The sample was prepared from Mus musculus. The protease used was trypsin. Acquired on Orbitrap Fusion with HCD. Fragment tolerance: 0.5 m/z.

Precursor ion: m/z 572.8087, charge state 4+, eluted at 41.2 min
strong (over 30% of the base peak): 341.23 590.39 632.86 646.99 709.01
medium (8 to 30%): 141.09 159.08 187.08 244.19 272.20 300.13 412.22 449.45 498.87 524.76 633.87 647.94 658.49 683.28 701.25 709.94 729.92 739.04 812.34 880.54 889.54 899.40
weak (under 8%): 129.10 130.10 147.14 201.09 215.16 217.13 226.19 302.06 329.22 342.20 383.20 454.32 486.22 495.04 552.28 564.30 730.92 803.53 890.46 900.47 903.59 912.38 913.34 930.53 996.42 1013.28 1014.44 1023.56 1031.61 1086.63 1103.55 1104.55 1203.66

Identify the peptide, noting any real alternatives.
RIIAPPERDMLPSEGDVAPPK (0.99)

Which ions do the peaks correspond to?
130.10 is y1-NH3, 147.14 is y1, 226.19 is y2-H2O, 244.19 is y2, 341.23 is y3, 383.20 is b3, 412.22 is y4, 454.32 is b4, 498.87 is y10²⁺, 524.76 is b9²⁺, 590.39 is b10²⁺, 646.99 is b11²⁺, 683.28 is y7, 709.01 is b20-H2O³⁺ or b20-NH3³⁺, 729.92 is b13-H2O²⁺, 739.04 is b13²⁺, 803.53 is b14²⁺, 812.34 is y8, 880.54 is b16-H2O²⁺, 889.54 is b16²⁺, 899.40 is y9, 900.47 is y9 iso1, 996.42 is y10

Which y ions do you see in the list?
y1, y2, y3, y4, y7, y8, y9 and y10.

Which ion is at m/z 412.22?
Ion: y4. m/z: 412.22. Corresponds to the last 4 residues (APPK), charge 1+.

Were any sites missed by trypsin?
Yes, 2; the enzyme did not cut after R1 and R8.